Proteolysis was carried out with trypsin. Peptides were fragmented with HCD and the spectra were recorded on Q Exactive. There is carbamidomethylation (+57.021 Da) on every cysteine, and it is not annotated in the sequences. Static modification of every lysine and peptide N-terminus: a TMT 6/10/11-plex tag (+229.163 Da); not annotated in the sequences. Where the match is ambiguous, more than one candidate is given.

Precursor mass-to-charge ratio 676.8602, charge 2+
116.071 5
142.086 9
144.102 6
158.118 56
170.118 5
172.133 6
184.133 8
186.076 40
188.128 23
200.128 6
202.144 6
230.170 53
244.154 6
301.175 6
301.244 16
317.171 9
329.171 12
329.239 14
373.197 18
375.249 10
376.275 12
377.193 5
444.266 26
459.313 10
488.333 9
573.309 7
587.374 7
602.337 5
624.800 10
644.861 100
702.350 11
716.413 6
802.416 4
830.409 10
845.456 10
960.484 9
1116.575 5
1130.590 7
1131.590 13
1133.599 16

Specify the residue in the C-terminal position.
K = lysine.

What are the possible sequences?
1) VDEEQM[+15.9949]K	0.99

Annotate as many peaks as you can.
  376.275 y1
  329.239 b1
  444.266 b2
  573.309 b3
  702.350 b4
  830.409 b5
  459.313 y2-CH4SO
  587.374 y3-CH4SO
  716.413 y4-CH4SO
  845.456 y5-CH4SO
  960.484 y6-CH4SO
  301.244 a1
  802.416 a5
  644.861 parent-CH4SO^2
  230.170 tag ion

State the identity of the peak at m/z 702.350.
m/z 702.350 = b4; the first 4 residues (VDEE), charge 1+.

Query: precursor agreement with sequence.
The expected m/z is 676.8602, making the error 0.0 ppm.